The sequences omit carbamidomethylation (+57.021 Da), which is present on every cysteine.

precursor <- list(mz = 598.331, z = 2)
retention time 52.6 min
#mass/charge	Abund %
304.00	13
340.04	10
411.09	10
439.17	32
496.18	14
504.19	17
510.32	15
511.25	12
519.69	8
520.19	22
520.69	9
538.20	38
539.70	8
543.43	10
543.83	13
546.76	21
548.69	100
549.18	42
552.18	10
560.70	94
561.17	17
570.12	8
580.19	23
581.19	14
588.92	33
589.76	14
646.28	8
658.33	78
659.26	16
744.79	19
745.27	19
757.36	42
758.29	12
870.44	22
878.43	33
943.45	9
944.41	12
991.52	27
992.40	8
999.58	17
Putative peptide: VPELVPEDVAK
Probability correct: 0.99
Monoisotopic mass: 1194.6496 Da
Explained intensity: 49%
Backbone bonds with an ion: 6 of 10
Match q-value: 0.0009
Stretches of unproven order: E7-K11
Labelled peaks: 439.17 b4, 510.32 a5, 520.19 b5-18, 538.20 b5, 539.70 y10-18^2+, 548.69 y10^2+, 561.17 y5, 588.92 prec-18^2+, 658.33 y6, 659.26 y6 isotope, 757.36 y7, 758.29 y7 isotope, 870.44 y8, 999.58 y9

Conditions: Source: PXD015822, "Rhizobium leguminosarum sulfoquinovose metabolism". Species: Rhizobium cf. leguminosarum. The sample: material: whole cell lysate; treatment: sulfoquinovose. Proteins were proteolysed with trypsin. Mass spectrometer LTQ Orbitrap Elite, fragmentation CID. Fragment masses are of low resolution, good to about 0.5 m/z.